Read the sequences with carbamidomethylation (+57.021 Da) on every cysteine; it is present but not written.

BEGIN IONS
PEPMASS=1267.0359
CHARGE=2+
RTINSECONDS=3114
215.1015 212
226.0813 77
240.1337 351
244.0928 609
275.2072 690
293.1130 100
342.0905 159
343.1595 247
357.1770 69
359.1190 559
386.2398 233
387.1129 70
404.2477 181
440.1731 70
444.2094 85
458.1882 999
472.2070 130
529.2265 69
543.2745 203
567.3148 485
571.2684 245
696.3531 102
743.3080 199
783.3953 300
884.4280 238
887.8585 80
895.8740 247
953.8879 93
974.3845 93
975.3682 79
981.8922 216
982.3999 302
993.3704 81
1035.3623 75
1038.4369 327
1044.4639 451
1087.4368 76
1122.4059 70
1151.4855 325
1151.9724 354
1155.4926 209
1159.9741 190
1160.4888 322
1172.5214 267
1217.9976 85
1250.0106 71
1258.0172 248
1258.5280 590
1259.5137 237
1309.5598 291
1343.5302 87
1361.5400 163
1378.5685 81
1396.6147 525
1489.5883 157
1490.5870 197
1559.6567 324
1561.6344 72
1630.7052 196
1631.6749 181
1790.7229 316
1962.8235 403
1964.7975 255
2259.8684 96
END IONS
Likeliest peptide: VDQDIGDCAYSHQCTSEYEKK
P(correct): 99%
Also possible: none
PTMs: only the fixed ones
Calculated mass: 2532.0533 Da
Matched intensity: 80%
Backbone bonds with an ion: 17 of 20
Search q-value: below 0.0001
From protein: Uncharacterized protein (NEMVEDRAFT_v1g210724, A7SDT8)
Protein positions: 68-88
Taxon: Nematostella vectensis
Order not fixed by the main ion series: V1-D2, G6-D7
Fragment annotation:
  275.2072 y2
  404.2477 y3
  567.3148 y4
  696.3531 y5
  783.3953 y6
  884.4280 y7
  1044.4639 y8
  1172.5214 y9
  1309.5598 y10
  1396.6147 y11
  1559.6567 y12
  1630.7052 y13
  1790.7229 y14
  895.8740 y14 2+
  1962.8235 y16
  981.8922 y16 2+
  1038.4369 y17 2+
  1159.9741 y19 2+
  215.1015 b2
  343.1595 b3
  458.1882 b4
  571.2684 b5
  743.3080 b7
  974.3845 b9
  1361.5400 b12
  1489.5883 b13
  386.2398 y3-H2O
  1155.4926 y9-NH3
  1087.4368 y18-NH3 2+
  1151.4855 y19-NH3 2+
  440.1731 b4-H2O
  1343.5302 b12-H2O
  975.3682 b17-NH3 2+
  543.2745 a5
  1258.0172 precursor-H2O 2+
  1258.5280 precursor-NH3 2+
  244.0928 internal DQ
  293.1130 internal EY
  357.1770 internal QDI
  359.1190 internal DQD
  982.3999 y16 2+ isotope
  1490.5870 b13 isotope

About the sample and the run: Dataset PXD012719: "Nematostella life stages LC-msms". Taxonomy: Nematostella vectensis. Peptides were generated by digestion with trypsin. The spectra come from Q Exactive, and fragmentation was by HCD.